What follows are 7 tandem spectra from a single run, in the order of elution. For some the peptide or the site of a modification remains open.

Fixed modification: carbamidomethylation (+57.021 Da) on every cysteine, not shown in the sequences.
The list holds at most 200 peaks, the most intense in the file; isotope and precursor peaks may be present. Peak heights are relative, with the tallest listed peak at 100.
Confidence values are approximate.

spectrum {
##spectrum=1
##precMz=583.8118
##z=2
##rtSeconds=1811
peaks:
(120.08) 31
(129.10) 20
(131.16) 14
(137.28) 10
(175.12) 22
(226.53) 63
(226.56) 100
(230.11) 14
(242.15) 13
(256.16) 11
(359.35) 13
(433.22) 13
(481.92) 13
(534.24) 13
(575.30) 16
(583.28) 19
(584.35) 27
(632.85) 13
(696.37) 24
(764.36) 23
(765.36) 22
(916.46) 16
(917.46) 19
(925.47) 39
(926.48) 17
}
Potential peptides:
1. LQTQGITSYR - 75%
Fragment matches:
* 175.12 = y1
* 696.37 = y6
* 925.47 = y8
* 242.15 = b2
* 575.30 = parent-NH3++
* 926.48 = y8 isotope

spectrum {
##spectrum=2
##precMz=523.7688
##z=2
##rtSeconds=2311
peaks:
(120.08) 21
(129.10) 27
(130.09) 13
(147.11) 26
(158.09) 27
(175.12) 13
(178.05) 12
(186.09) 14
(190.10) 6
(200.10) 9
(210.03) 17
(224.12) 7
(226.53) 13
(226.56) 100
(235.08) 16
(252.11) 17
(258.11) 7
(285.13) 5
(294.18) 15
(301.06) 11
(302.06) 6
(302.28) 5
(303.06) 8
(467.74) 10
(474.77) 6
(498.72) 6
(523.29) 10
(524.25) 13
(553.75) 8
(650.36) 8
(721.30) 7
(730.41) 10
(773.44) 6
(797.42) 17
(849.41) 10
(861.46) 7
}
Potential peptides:
1. NAMNLENLK - 75%
Fragment matches:
* 147.11 = y1
* 730.41 = y6
* 861.46 = y7
* 186.09 = b2
* 129.10 = y1-H2O
* 130.09 = y1-NH3
* 158.09 = a2

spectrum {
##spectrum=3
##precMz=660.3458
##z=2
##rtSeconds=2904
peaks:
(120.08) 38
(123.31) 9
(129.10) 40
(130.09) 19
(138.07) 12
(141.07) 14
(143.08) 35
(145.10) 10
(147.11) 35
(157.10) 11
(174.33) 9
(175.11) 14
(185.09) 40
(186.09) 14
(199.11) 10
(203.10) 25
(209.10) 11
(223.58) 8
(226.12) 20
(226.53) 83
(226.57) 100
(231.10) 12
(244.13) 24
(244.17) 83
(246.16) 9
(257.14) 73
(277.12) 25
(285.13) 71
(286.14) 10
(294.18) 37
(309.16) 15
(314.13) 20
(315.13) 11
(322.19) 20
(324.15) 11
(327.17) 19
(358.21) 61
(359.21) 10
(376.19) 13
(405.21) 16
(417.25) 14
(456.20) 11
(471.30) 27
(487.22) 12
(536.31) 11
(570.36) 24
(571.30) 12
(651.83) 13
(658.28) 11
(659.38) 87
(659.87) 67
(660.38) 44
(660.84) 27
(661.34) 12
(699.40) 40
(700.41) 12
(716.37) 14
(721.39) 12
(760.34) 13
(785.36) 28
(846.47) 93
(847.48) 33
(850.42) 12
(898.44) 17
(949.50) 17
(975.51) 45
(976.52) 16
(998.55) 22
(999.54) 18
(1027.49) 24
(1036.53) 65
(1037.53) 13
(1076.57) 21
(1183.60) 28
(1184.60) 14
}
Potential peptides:
1. AATTEFEVINPK - 99%
Fragment matches:
* 147.11 = y1
* 244.17 = y2
* 358.21 = y3
* 471.30 = y4
* 570.36 = y5
* 699.40 = y6
* 846.47 = y7
* 975.51 = y8
* 1076.57 = y9
* 143.08 = b2
* 244.13 = b3
* 129.10 = y1-H2O
* 130.09 = y1-NH3
* 226.12 = b3-H2O
* 327.17 = b4-H2O
* 456.20 = b5-H2O
* 651.83 = parent-NH3++
* 376.19 = int. FEV
* 120.08 = imm. F
* 359.21 = y3 isotope
* 700.41 = y6 isotope
* 847.48 = y7 isotope
Likely also present: HFSVEGQLEFK (2+), giving b2 285.13, y2 294.18, y4 536.31, y6 721.39, b7 785.36, b8 898.44, y8 949.50, b9 1027.49, y9 1036.53, y10 1183.60

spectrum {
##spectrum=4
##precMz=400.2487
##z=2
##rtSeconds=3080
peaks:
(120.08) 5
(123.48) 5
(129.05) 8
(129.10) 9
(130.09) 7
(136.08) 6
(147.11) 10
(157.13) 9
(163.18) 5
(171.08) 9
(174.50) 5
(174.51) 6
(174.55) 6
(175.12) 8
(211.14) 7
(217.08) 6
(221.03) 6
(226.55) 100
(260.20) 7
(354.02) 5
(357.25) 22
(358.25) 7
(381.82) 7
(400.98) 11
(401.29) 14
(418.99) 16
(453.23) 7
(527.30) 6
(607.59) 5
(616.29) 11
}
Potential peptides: not identified

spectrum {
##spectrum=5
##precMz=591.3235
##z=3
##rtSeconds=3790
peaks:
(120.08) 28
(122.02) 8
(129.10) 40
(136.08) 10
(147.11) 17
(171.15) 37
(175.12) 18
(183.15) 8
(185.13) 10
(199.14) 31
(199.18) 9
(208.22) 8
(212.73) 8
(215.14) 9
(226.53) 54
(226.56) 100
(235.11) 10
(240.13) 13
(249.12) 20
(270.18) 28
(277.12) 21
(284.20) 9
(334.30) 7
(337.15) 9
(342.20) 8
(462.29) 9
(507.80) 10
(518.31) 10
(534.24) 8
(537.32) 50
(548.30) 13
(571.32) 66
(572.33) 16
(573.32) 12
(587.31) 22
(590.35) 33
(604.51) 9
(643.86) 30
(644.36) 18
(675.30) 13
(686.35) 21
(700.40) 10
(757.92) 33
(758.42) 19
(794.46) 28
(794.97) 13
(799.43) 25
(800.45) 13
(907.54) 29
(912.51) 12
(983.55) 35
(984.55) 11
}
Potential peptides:
1. EKDILALLESEREAR - 85%
Fragment matches:
* 175.12 = y1
* 587.31 = y10++
* 643.86 = y11++
* 700.40 = y12++
* 757.92 = y13++
* 799.43 = b14++
* 240.13 = b2-H2O
* 548.30 = b10-NH3++
* 644.36 = y11++ isotope
* 758.42 = y13++ isotope
Likely also present: VVALIDPAIDR (2+), giving b2 199.14, b3 270.18, y5 571.32, y6 686.35, y8 912.51, y9 983.55

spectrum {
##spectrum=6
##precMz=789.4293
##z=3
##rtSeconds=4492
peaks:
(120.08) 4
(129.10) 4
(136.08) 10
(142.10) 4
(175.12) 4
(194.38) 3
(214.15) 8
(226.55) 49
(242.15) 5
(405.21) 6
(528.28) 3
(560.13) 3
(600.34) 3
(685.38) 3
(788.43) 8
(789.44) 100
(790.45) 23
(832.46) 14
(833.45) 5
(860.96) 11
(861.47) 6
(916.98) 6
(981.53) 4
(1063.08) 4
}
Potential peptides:
1. QLYLQGPPQLEELTRPNLEK - 90%
Fragment matches:
* 600.34 = y5
* 832.46 = y14++
* 860.96 = y15++
* 981.53 = y17++
* 1063.08 = y18++
* 242.15 = b2
* 405.21 = b3
* 129.10 = y1-H2O
* 685.38 = b6-H2O
* 214.15 = a2
* 136.08 = imm. Y

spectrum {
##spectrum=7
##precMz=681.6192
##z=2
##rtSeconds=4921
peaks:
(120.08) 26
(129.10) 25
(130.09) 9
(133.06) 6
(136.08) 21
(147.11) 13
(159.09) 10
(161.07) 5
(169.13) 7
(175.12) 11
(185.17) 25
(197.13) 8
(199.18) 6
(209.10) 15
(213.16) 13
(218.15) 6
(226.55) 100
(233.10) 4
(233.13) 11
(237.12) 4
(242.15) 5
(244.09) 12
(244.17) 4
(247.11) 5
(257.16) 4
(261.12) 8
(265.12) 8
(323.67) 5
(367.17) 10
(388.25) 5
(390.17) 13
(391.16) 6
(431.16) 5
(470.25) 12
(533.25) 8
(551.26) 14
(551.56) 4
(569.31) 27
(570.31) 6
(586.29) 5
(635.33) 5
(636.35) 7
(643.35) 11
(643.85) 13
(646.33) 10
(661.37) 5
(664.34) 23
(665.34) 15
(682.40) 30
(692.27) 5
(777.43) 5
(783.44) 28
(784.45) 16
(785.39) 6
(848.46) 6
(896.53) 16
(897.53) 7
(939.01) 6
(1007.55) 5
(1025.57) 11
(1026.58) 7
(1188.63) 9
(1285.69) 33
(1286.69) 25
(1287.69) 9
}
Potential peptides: unassigned
Several fragments fit a peptide of similar m/z: VLDQFGVPYELTIVSAHR (3+), giving y1 175.12, b2 213.16, y4 470.25, y5 569.31, y6 682.40, y7 783.44, y8 896.53, y9 1025.57, y10 1188.63, y11 1285.69

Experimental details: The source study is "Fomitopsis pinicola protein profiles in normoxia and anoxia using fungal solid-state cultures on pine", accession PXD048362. The origin of the sample is Fomitopsis pinicola. The sample was digested using trypsin. Which instrument? Orbitrap Exploris 480.